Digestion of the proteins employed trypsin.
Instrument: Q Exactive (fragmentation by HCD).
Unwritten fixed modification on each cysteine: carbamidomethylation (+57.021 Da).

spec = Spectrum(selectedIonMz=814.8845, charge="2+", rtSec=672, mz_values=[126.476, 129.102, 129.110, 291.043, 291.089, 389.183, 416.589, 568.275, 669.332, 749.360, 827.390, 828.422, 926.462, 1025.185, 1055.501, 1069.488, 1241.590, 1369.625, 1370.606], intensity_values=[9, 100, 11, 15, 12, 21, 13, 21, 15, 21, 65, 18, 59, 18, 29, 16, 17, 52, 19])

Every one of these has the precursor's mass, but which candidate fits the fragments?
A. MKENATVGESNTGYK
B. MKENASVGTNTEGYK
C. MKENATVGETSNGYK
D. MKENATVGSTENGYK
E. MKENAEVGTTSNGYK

Option E, MKENAEVGTTSNGYK. For the b and y ions, the match counts are 5 for A, 4 for B, 6 for C, 4 for D and 8 for E.

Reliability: 0.99
Peak assignments:
y1-H2O 129.102
y8 827.390
y9 926.462
y13 1369.625
y10 1055.501
b3 389.183
y14^2+ 749.360
y5 568.275
y6 669.332